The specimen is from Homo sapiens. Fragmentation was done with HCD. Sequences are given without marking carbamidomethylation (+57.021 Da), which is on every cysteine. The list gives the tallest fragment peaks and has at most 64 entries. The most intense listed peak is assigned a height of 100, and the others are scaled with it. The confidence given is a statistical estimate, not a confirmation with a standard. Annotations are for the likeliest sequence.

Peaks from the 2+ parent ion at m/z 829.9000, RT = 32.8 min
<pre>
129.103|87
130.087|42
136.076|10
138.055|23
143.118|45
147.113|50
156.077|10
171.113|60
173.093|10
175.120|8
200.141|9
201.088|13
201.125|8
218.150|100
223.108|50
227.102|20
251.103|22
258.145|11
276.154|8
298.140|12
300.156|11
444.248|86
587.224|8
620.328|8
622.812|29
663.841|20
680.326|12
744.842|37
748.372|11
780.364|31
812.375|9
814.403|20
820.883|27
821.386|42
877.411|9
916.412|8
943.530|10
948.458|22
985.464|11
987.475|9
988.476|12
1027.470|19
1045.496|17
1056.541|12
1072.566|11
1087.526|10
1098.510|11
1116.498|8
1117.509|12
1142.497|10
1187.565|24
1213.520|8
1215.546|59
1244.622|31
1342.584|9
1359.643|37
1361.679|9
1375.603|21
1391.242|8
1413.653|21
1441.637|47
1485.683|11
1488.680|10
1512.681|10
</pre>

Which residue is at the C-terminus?
It is lysine (K).

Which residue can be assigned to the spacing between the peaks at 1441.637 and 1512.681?
Peak-to-peak difference 71.044; matches alanine (A), residue mass 71.037.

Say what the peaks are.
- 147.113: y_1
- 218.150: y_2
- 444.248: y_4
- 943.530: y_8
- 1072.566: y_9
- 1244.622: y_11
- 622.812: y_11^2+
- 1359.643: y_12
- 680.326: y_12^2+
- 1488.680: y_13
- 744.842: y_13^2+
- 780.364: y_14^2+
- 171.113: b_2
- 300.156: b_3
- 587.224: b_6
- 985.464: b_9
- 1215.546: b_11
- 1441.637: b_13
- 1512.681: b_14
- 129.103: y_1-H2O
- 130.087: y_1-NH3
- 200.141: y_2-H2O
- 201.125: y_2-NH3
- 143.118: a_2
- 1187.565: a_11
- 1413.653: a_13
- 820.883: precursor-H2O^2+
- 821.386: precursor-NH3^2+
- 173.093: internal AE-CO
- 201.088: internal AE
- 227.102: internal EP
- 298.140: internal PEA

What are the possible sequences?
1) VAEDGDELRTEPEAK (prob. 99%)

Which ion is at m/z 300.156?
At m/z 300.156 the ion is b_3, which denotes the first 3 residues (VAE), charge 1+.

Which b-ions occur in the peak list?
b2, b3, b6, b9, b11, b13 and b14.